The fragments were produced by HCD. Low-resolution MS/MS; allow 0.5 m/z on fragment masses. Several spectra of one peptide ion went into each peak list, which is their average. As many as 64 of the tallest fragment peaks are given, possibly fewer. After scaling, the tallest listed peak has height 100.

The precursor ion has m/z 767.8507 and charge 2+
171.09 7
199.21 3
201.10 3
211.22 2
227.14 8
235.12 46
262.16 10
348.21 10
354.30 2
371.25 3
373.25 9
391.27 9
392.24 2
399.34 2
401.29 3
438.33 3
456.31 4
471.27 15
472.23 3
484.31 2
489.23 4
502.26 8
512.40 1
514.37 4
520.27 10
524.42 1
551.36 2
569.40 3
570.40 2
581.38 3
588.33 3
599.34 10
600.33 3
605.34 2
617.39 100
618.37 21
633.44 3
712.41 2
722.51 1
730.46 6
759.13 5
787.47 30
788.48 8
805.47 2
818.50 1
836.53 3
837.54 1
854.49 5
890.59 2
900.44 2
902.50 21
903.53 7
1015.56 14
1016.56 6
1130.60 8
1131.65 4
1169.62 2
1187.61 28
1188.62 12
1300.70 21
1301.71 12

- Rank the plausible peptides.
  SM[Oxidation]LGDLDGLPEEDK
Match confidence: firm
Not ruled out: none in contention

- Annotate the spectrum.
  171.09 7 unknown
199.21 3 unknown
201.10 3 unknown
211.22 2 unknown
227.14 8 unknown
235.12 46 b2
262.16 10 y2
348.21 10 b3
354.30 2 unknown
371.25 3 unknown
373.25 9 y3-H2O
391.27 9 y3
392.24 2 y3 13C
399.34 2 unknown
401.29 3 unknown
438.33 3 unknown
456.31 4 unknown
471.27 15 unknown
472.23 3 unknown
484.31 2 unknown
489.23 4 unknown
502.26 8 b5-H2O or y4-H2O
512.40 1 unknown
514.37 4 unknown
520.27 10 y4 or b5
524.42 1 unknown
551.36 2 unknown
569.40 3 unknown
570.40 2 unknown
581.38 3 unknown
588.33 3 unknown
599.34 10 y5-H2O
600.33 3 unknown
605.34 2 a6
617.39 100 y5
618.37 21 y5 13C
633.44 3 b6
712.41 2 y6-H2O
722.51 1 unknown
730.46 6 unknown
759.13 5 precursor-H2O 2+
787.47 30 y7
788.48 8 y7 13C
805.47 2 b8
818.50 1 unknown
836.53 3 unknown
837.54 1 unknown
854.49 5 unknown
890.59 2 unknown
900.44 2 b9-H2O
902.50 21 y8
903.53 7 y8 13C
1015.56 14 y9 or b10
1016.56 6 unknown
1130.60 8 y10
1131.65 4 y10 13C
1169.62 2 y11-H2O
1187.61 28 y11
1188.62 12 y11 13C
1300.70 21 y12
1301.71 12 y12 13C

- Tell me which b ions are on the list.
  b2, b3, b6 and b8.

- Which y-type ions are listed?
  y2, y3, y5, y7, y8, y10, y11 and y12.

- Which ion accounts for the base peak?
  The peak at m/z 617.39 is the ion y5, which here means the last 5 residues (PEEDK), charge 1+.

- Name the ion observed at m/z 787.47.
  m/z 787.47 is due to y7, that is, the last 7 residues (GLPEEDK), charge 1+.